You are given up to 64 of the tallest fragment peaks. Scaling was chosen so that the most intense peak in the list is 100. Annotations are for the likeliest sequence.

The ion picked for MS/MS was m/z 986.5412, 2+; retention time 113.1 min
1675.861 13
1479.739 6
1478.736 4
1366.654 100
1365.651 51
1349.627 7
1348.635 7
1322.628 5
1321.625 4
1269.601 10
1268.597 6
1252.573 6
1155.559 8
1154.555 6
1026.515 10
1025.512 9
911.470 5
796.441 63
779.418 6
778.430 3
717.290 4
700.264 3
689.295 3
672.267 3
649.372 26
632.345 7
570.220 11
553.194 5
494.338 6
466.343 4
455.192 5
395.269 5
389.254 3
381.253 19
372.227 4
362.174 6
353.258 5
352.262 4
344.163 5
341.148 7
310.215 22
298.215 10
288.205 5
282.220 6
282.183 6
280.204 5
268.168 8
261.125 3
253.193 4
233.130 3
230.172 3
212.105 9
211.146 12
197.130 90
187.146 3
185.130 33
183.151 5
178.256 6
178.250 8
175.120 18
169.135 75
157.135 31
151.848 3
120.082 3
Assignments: 120.08 F immonium; 157.14 a2; 175.12 y1; 185.13 b2; 280.20 b3-H2O; 288.21 y2; 298.22 b3; 310.22 int(LPV); 341.15 int(PNE); 344.16 int(PYT-H2O); 362.17 int(PYT); 372.23 y3-NH3; 389.25 y3; 395.27 b4; 455.19 int(PNEN); 466.34 a5; 494.34 b5; 570.22 int(PNEND); 632.35 y5-NH3; 649.37 y5; 717.29 int(PNENDF); 778.43 y6-H2O; 779.42 y6-NH3; 796.44 y6; 911.47 y7; 1025.51 y8; 1026.52 y8 13C; 1154.56 y9; 1155.56 y9 13C; 1268.60 y10; 1348.64 y11-NH3; 1349.63 y11-NH3 13C; 1365.65 y11; 1478.74 y12; 1479.74 y12 13C
Hits:
1. ALLPVIPNENDFPYTIR (high, 99%)
PTMs: none
Mass error: +10.8 ppm
Share of listed intensity explained: 49%
Observed mass: 1971.068 Da
Residues the ladder does not order: A1-L2, P13-Y14

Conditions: This sample is of Desulfitobacterium hafniense DCB-2 origin. enzyme=trypsin. How were the spectra acquired? On Orbitrap Fusion Lumos, using HCD.